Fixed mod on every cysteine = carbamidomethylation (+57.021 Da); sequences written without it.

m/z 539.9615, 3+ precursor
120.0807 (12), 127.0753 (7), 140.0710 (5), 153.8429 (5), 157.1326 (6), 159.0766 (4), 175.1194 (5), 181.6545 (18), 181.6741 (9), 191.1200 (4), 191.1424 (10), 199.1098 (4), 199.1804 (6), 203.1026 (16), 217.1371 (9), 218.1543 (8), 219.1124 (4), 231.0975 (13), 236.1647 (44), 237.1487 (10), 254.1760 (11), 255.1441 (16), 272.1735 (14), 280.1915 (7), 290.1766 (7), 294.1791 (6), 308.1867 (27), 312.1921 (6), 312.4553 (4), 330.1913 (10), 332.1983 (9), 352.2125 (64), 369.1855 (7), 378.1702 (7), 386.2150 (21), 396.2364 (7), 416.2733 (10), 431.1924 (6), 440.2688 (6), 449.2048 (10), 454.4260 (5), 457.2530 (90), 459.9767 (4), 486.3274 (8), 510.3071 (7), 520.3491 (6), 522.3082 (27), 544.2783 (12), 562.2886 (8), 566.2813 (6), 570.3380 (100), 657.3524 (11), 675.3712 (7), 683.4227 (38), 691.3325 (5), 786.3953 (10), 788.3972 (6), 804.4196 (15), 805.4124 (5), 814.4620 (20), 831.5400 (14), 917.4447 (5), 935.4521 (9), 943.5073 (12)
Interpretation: TEFALLEMLIANPR
How sure: 99%
Other possibilities: none in contention
Modified residues: none
Molecular formula: C73H120N18O21S
Calculated monoisotopic mass: 1616.8596 Da
Precursor mass error: +1.9 ppm
Residues whose order the peaks leave open: T1-E2
Fragment assignments:
120.0807  imm(F)
175.1194  y1
191.1200  internal FA-CO
203.1026  a2
219.1124  internal FA
231.0975  b2
255.1441  y2-NH3
272.1735  y2
332.1983  internal FAL
369.1855  y3-NH3
378.1702  b3
386.2150  y3
431.1924  b4-H2O
449.2048  b4
457.2530  y4
544.2783  b5-H2O
562.2886  b5
570.3380  y5
675.3712  b6
683.4227  y6
786.3953  b7-H2O
804.4196  b7
814.4620  y7
917.4447  b8-H2O
935.4521  b8
943.5073  y8

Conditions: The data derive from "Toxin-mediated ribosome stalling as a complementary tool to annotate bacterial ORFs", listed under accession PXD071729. Origin (species): Mycobacterium tuberculosis H37Rv. Peptides were generated by digestion with trypsin. Instrument used: Orbitrap Eclipse.